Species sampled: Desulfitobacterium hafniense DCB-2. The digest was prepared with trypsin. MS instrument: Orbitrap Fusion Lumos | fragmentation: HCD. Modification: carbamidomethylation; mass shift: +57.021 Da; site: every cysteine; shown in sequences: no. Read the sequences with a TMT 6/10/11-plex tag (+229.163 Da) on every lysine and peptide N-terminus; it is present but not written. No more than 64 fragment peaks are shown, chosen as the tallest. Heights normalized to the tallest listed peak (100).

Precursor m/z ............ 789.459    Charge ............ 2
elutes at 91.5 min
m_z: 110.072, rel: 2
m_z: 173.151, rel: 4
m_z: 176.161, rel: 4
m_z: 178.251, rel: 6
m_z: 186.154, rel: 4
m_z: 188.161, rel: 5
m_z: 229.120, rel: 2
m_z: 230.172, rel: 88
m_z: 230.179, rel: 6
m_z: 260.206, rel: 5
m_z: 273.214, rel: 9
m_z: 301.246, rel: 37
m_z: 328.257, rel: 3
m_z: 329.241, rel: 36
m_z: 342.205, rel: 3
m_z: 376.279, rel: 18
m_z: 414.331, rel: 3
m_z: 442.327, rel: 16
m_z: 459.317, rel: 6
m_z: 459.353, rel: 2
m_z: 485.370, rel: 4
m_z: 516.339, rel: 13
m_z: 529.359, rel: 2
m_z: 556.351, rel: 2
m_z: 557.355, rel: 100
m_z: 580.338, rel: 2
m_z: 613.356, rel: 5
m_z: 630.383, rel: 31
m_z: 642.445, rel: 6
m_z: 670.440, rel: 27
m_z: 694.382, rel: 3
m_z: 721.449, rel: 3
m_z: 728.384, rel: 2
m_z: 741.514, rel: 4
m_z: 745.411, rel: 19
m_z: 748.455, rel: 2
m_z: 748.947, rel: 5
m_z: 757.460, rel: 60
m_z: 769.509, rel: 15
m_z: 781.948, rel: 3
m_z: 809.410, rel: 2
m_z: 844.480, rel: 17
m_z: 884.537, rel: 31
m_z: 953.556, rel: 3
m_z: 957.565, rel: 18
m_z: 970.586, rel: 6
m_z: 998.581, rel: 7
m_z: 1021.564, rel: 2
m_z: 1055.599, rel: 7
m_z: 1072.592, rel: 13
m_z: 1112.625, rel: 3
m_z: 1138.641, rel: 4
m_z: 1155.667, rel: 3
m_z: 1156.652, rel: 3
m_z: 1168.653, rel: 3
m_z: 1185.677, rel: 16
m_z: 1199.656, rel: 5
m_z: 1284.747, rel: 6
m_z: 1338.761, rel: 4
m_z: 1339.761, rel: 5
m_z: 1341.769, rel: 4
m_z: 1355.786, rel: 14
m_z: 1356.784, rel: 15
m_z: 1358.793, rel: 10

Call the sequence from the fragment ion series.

The neutral mass is 1576.903 Da for the 2+ precursor at m/z 789.459.

Start at 19.018 (water plus a proton) and follow the y series from the C-terminus:
y1 376.279: +357.261 = K(+229.16)
y3 580.338: +204.059 = a gap consistent with G + M(+15.99)
y4 694.382: +114.044 = N
y5 809.410: +115.028 = D
y7 1021.564: +212.154 = a gap consistent with L/I + V
Last y ion to MH+: 556.35 = a gap that this step does not resolve

We read the b series from the N-terminus, starting from a proton (1.007):
b1 329.241: +328.234 = V with the terminal +229.16
b2 442.327: +113.086 = L/I
b3 557.355: +115.028 = D
b4 670.440: +113.085 = L/I
b5 769.509: +99.069 = V
b6 884.537: +115.028 = D
b7 998.581: +114.044 = N
b8 1055.599: +57.018 = G
From the end of the b ladder to the whole peptide (MH+, less water): 504.30 = a gap consistent with K(+229.16) + M(+15.99)

Joining the ladders at b 1055.599 and y 376.279: 147.04 = M(+15.99)

Answer: the peptide is VLDIVDNGM[+15.9949]K, with calculated mass 1576.890 Da. Caveat: nothing in these steps tells L from I.

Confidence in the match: high
Ion assignments:
- b3, 557.355
- tag ion, 230.172
- p-CH4SO^2+, 757.460
- a1, 301.246
- b1, 329.241
- b6, 884.537
- y4-CH4SO, 630.383
- b4, 670.440
- y5-CH4SO, 745.411
- y1, 376.279
- y7-CH4SO, 957.565
- y6-CH4SO, 844.480
- y9-CH4SO, 1185.677
- b2, 442.327
- b5, 769.509
- y8-CH4SO, 1072.592
- y3-CH4SO, 516.339
- b7, 998.581
- b8, 1055.599
- a4, 642.445
- a7, 970.586
- y2-CH4SO, 459.317
- a5, 741.514
- b9-CH4SO, 1138.641
- y4, 694.382
- a2, 414.331
- internal LDI, 342.205
- a3, 529.359
- y5, 809.410
- y7, 1021.564
- internal LD, 229.120
- y3, 580.338